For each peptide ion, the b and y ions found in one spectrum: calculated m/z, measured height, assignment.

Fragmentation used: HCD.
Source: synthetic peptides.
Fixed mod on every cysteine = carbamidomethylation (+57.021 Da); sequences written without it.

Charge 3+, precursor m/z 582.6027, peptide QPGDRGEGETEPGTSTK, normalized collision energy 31
147.113  50 = y1
248.160  40 = y2
295.661  350 = y6++
335.193  50 = y3
436.240  30 = y4
493.262  90 = y5
590.314  999 = y6
674.821  20 = y13++
719.357  70 = y7
732.334  30 = y14++
760.845  130 = y15++
800.348  30 = b16++
809.371  50 = y16++
820.405  110 = y8
1006.469  20 = y10

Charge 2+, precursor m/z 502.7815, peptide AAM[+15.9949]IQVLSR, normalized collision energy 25
143.081  150 = b2
175.119  70 = y1
262.151  280 = y2
290.117  719 = b3
375.235  330 = y3
403.201  160 = b4
431.744  779 = y7++
467.263  240 = y8++
474.303  450 = y4
531.260  90 = b5
602.362  999 = y5
630.328  110 = b6
715.446  989 = y6
743.412  60 = b7
862.482  230 = y7

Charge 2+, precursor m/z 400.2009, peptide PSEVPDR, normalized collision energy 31
175.119  390 = y1
185.092  170 = b2
314.135  140 = b3
387.199  340 = y3
486.267  280 = y4
615.310  390 = y5
702.342  999 = y6

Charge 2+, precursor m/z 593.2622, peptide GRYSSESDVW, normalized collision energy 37
205.097  200 = y1
214.130  20 = b2
304.166  20 = y2
464.225  20 = b4
551.257  30 = b5
680.300  60 = b6
767.332  20 = b7
882.359  999 = b8
981.427  50 = b9

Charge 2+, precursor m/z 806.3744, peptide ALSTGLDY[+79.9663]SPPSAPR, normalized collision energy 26
175.119  10 = y1
185.128  160 = b2
272.172  290 = y2
343.209  100 = y3
373.208  10 = b4
430.241  130 = y4
527.294  190 = y5
535.221  40 = y9++
543.314  80 = b6
591.763  80 = y10++
620.274  130 = y11++
624.346  999 = y6
658.341  60 = b7
670.798  400 = y12++
711.378  390 = y7
714.314  529 = y13++
770.856  60 = y14++
901.370  70 = b8
954.408  300 = y8
988.402  110 = b9
1069.435  729 = y9
1085.455  30 = b10
1182.508  220 = b11
1239.541  420 = y11
1340.577  130 = b13
1427.620  110 = y13

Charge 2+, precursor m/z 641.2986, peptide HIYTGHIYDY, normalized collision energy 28
182.081  70 = y1
251.150  519 = b2
297.108  160 = y2
355.174  999 = b6++
411.716  639 = b7++
414.214  60 = b3
460.171  130 = y3
493.248  260 = b8++
515.261  40 = b4
550.762  829 = b9++
572.283  390 = b5
709.342  619 = b6
767.336  50 = y6
822.426  280 = b7
868.384  60 = y7
985.489  30 = b8
1031.447  430 = y8
1100.516  30 = b9
1144.531  120 = y9

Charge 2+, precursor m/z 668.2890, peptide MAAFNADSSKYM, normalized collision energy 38
150.058  110 = y1
203.085  999 = b2
274.122  729 = b3
313.122  160 = y2
421.190  20 = b4
441.217  180 = y3
528.249  70 = y4
567.250  10 = y10++
606.270  30 = b6
615.281  80 = y5
721.297  10 = b7
730.308  70 = y6
801.345  50 = y7
915.388  60 = y8
1062.456  20 = y9
1133.493  30 = y10

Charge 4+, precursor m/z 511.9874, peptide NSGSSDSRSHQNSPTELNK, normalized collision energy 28
147.113  70 = y1
202.082  170 = b2
261.156  80 = y2
351.195  150 = y6++
374.240  120 = y3
394.711  30 = y7++
499.918  519 = y13+++
503.282  90 = y4
515.762  40 = y9++
538.261  30 = y14+++
567.271  140 = y15+++
572.242  100 = b11++
596.282  250 = y16+++
604.330  100 = y5
615.289  999 = y17+++
644.300  689 = y18+++
701.383  460 = y6
749.374  50 = y13++
788.415  100 = y7
806.887  40 = y14++
850.403  80 = y15++
893.919  40 = y16++
902.458  100 = y8

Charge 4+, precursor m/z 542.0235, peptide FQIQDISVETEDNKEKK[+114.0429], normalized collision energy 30
261.156  200 = y1
276.134  470 = b2
380.719  50 = y5++
438.233  30 = y6++
445.225  30 = y10+++
474.235  20 = y11+++
502.754  60 = y7++
517.277  90 = b4
518.293  90 = y3
553.278  410 = y8++
617.799  769 = y9++
632.304  519 = b5
646.388  40 = y4
667.333  430 = y10++
710.849  999 = y11++
745.388  50 = b6
760.431  80 = y5
767.391  40 = y12++
824.905  50 = y13++
832.420  30 = b7
875.458  100 = y6
888.934  20 = y14++
1004.501  70 = y7
1105.548  80 = y8
1234.591  40 = y9

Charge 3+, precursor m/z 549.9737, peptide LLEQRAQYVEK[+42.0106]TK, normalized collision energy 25
227.175  90 = b2
420.240  20 = b7++
501.772  10 = b8++
547.309  40 = y4
582.822  20 = y9++
646.377  30 = y5
646.852  150 = y10++
711.373  999 = y11++
767.915  270 = y12++
809.440  30 = y6
839.473  10 = b7

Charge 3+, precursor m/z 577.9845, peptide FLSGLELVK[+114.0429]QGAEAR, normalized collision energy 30
175.119  180 = y1
246.156  240 = y2
261.160  559 = b2
348.192  130 = b3
375.199  150 = y3
437.230  360 = y7++
446.236  120 = y4
486.765  130 = y8++
503.257  899 = y5
518.297  40 = b5
543.307  160 = y9++
607.828  110 = y10++
631.316  819 = y6
647.340  60 = b6
664.370  90 = y11++
679.377  270 = b12++
692.881  160 = y12++
736.397  869 = y13++
760.424  100 = b7
792.939  160 = y14++
859.492  80 = b8
873.454  999 = y7
972.522  430 = y8
1085.606  260 = y9
1214.649  110 = y10